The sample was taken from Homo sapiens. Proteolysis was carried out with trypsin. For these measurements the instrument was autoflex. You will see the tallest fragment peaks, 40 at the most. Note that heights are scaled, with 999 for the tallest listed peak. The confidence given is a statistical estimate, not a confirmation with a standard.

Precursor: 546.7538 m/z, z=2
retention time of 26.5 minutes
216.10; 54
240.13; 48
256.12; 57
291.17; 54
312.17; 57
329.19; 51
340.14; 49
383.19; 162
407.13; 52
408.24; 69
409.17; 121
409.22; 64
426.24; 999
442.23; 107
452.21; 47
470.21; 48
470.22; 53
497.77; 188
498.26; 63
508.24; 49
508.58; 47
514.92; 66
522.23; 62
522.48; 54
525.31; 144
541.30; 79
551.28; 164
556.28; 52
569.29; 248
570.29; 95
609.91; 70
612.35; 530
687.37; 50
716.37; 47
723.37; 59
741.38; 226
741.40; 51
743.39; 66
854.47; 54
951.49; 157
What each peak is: 329.19 y3, 409.22 y4-17, 426.24 y4, 470.22 b5-98, 497.77 p-98(2+), 525.31 y5, 569.29 b6-98, 612.35 y6, 723.37 y7-18, 741.38 y7, 854.47 y8
Best hit: AS(+79.97)LESVPPGR - 99%
Calculated mass: 1091.5012 Da
Intensity explained: 55%
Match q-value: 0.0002
From protein: Tensin-1 (TNS1, Q9HBL0)
Species: Homo sapiens
Precursor neutral mass: 1091.493 Da
Residues the ladder does not order: A1-S2, P8-R10